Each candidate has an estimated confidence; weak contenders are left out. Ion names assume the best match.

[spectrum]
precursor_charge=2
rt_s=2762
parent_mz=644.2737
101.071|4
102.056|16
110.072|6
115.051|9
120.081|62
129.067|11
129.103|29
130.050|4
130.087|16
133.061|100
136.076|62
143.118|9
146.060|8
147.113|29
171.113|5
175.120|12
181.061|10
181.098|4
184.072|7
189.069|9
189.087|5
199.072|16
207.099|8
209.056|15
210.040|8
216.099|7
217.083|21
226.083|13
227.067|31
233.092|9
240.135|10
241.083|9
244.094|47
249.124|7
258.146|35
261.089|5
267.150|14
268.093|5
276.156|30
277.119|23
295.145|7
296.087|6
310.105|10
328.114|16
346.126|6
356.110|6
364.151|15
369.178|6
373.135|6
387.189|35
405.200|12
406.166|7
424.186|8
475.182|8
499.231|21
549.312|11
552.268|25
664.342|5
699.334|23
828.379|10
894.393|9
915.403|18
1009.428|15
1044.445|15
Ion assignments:
m/z 147.113: y1
m/z 276.156: y2
m/z 405.200: y3
m/z 552.268: y4
m/z 699.334: y5
m/z 828.379: y6
m/z 915.403: y7
m/z 1044.445: y8
m/z 244.094: b2
m/z 373.135: b3
m/z 129.103: y1-H2O
m/z 130.087: y1-NH3
m/z 258.146: y2-H2O
m/z 387.189: y3-H2O
m/z 226.083: b2-H2O
m/z 227.067: b2-NH3
m/z 356.110: b3-NH3
m/z 216.099: a2
m/z 189.087: int(ES-CO)
m/z 199.072: int(ES-H2O)
m/z 217.083: int(ES)
m/z 249.124: int(EF-CO)
m/z 267.150: int(FF-CO)
m/z 277.119: int(EF)
m/z 295.145: int(FF)
m/z 328.114: int(ESE-H2O)
m/z 346.126: int(ESE)
m/z 364.151: int(SEF)
m/z 424.186: int(EFF)
m/z 101.071: imm(Q)
m/z 102.056: imm(E)
m/z 120.081: imm(F)
Candidate: DQESEFFEEK, 99%
Formula: C56H78N12O23
Monoisotopic mass: 1286.5303 Da
Precursor mass error: +2.0 ppm
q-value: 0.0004
Protein match: Translation initiation factor IF-2 (infB, A0AA87TFZ0)
Residues: 276-285

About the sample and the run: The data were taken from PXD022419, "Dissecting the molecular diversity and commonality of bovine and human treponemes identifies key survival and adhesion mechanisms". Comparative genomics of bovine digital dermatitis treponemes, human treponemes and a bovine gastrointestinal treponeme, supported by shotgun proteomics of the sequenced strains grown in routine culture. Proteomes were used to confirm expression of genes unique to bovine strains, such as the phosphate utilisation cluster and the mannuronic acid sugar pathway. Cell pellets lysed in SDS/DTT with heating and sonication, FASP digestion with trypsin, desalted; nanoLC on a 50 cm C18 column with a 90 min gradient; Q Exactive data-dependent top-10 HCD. Sample conditions: organism: Treponema sp. T19; material: cell pellet. The proteins had been digested by trypsin. The instrument used was Q Exactive.